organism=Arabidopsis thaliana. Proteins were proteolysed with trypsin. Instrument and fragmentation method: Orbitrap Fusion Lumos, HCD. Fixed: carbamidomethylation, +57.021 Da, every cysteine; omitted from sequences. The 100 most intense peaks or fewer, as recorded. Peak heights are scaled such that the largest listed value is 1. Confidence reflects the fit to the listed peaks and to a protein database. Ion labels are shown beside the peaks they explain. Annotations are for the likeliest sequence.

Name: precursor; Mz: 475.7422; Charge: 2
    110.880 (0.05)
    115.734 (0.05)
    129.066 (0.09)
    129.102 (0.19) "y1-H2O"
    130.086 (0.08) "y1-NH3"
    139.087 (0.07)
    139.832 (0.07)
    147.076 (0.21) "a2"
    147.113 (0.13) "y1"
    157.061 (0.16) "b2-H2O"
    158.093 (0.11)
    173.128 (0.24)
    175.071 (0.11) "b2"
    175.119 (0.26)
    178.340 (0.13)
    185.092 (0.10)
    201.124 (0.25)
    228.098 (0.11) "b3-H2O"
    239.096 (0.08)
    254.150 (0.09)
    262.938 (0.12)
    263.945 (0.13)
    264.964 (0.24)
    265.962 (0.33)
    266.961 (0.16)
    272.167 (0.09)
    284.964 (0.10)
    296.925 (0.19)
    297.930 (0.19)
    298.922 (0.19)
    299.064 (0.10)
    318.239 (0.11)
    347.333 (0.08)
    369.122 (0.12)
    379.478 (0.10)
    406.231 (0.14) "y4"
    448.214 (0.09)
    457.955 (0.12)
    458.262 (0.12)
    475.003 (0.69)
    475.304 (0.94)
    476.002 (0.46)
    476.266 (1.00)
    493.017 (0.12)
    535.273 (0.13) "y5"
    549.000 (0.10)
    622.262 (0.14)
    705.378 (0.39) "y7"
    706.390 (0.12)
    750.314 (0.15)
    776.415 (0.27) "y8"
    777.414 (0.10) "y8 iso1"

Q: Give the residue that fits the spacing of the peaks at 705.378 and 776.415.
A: The spacing of 71.037 matches alanine (A), whose residue mass is 71.037.

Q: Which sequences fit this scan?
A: SSAGIETGTK
Confidence: 99%